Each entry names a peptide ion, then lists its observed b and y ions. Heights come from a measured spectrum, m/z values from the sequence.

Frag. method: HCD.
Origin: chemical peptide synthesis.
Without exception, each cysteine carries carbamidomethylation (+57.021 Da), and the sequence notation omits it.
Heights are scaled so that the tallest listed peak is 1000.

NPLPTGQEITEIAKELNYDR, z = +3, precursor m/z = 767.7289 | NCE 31
175.12  70 "y1"
212.10  180 "b2"
290.15  10 "y2"
325.19  320 "b3"
453.21  10 "y3"
469.24  20 "y7++"
504.76  20 "y8++"
567.25  30 "y4"
676.35  20 "y11++"
680.34  50 "y5"
732.89  20 "y12++"
797.41  30 "y13++"
809.38  90 "y6"
861.44  10 "y14++"
889.95  100 "y15++"
937.47  80 "y7"
940.47  100 "y16++"
989.00  1000 "y17++"
1008.51  120 "y8"
1045.54  60 "y18++"
1121.59  50 "y9"
1250.64  40 "y10"
1351.69  100 "y11"
1464.77  30 "y12"
1593.81  20 "y13"

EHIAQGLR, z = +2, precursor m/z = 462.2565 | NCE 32
175.12  110 "y1"
267.11  570 "b2"
288.20  10 "y2"
345.22  100 "y3"
380.19  140 "b3"
397.74  210 "y7++"
451.23  10 "b4"
473.28  170 "y4"
544.32  1000 "y5"
657.40  980 "y6"
794.46  10 "y7"

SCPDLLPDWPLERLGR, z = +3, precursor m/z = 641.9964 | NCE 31
175.12  50 "y1"
248.07  260 "b2"
345.22  20 "y3"
420.76  20 "y7++"
501.33  30 "y4"
513.80  590 "y8++"
571.31  20 "y9++"
619.84  520 "y10++"
676.38  130 "y11++"
732.92  300 "y12++"
790.43  140 "y13++"
838.96  1000 "y14++"
840.51  30 "y7"
1026.58  80 "y8"
1238.66  50 "y10"

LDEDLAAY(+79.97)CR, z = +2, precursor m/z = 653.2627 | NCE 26
175.12  30 "y1"
229.12  250 "b2"
335.15  70 "y2"
358.16  110 "b3"
360.63  20 "y5++"
417.17  10 "y6++"
473.19  310 "b4"
539.21  50 "y8++"
578.18  270 "y3"
586.27  100 "b5"
649.22  680 "y4"
657.31  80 "b6"
720.25  1000 "y5"
728.35  10 "b7"
833.34  260 "y6"
948.36  250 "y7"
1077.41  120 "y8"
1192.43  100 "y9"

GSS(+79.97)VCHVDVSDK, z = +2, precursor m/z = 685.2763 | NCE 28
147.11  650 "y1"
262.14  270 "y2"
349.17  410 "y3"
448.24  530 "y4"
480.22  290 "y8++"
529.75  1000 "y9++"
563.27  380 "y5"
662.34  420 "y6"
799.39  550 "y7"
807.29  160 "b7"
922.31  230 "b8"
959.43  600 "y8"
1058.49  760 "y9"

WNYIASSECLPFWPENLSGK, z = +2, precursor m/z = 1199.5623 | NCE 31
147.11  20 "y1"
204.13  40 "y2"
291.17  120 "y3"
301.13  440 "b2"
404.25  40 "y4"
464.19  350 "b3"
518.29  100 "y5"
577.28  40 "b4"
647.34  30 "y6"
735.35  10 "b6"
744.39  1000 "y7"
930.47  220 "y8"
951.42  20 "b8"
1077.54  30 "y9"
1111.45  30 "b9"
1174.59  530 "y10"
1224.54  20 "b10"
1287.67  60 "y11"
1447.70  50 "y12"
1576.75  30 "y13"
1663.78  40 "y14"
1750.81  60 "y15"
1751.79  30 "b14"
1821.85  60 "y16"

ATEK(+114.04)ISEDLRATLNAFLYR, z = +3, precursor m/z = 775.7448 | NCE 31
173.09  60 "b2"
175.12  30 "y1"
302.13  10 "b3"
544.27  80 "b4"
598.33  30 "y4"
612.85  40 "y10++"
657.36  80 "b5"
669.39  670 "y11++"
726.90  100 "y12++"
783.41  40 "y6"
791.42  130 "y13++"
834.94  1000 "y14++"
891.48  900 "y15++"
896.50  30 "y7"
988.46  40 "b8"
1012.55  370 "y16++"
1077.07  270 "y17++"
1127.59  30 "y18++"